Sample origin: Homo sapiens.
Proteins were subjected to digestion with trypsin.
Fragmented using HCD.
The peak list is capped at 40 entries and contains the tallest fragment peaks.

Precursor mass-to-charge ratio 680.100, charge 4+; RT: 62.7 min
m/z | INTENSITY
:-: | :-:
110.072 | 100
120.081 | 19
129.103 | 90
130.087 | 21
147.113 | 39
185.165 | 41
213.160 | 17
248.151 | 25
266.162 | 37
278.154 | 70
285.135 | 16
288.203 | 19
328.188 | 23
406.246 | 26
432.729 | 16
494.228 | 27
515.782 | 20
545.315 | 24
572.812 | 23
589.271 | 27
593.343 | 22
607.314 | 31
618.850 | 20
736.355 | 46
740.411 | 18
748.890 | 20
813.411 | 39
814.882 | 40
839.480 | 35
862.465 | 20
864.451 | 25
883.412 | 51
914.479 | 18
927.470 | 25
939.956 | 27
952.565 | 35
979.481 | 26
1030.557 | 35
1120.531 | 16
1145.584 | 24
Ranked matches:
1. HKLVDFVIHFMEEIDKEISEMK 0.99
Modifications: none
Chemical formula: C123H193N29O36S2
Backbone bonds with an ion: 17 of 21
Precursor neutral mass: 2716.371 Da
Stretches of unproven order: H1-K2, L3-V4, M11-E12, S19-E20
Labelled peaks: 110.07 H immonium; 129.10 y1-18; 278.15 y2; 883.41 y14^2+; 736.36 y6; 185.17 int(LV-28); 814.88 y13^2+; 813.41 b13^2+; 147.11 y1; 266.16 b2; 952.57 b8; 839.48 b7; 607.31 y5; 494.23 y4; 939.96 y15^2+; 979.48 y8; 248.15 b2-18; 864.45 y7; 927.47 b15^2+; 545.32 b9^2+; 328.19 int(LVD); 593.34 b5; 130.09 y1-17; 618.85 b10^2+; 748.89 b12^2+; 120.08 F immonium; 740.41 b6; 213.16 int(LV); 285.14 int(HF); 1120.53 y18^2+; 432.73 y7^2+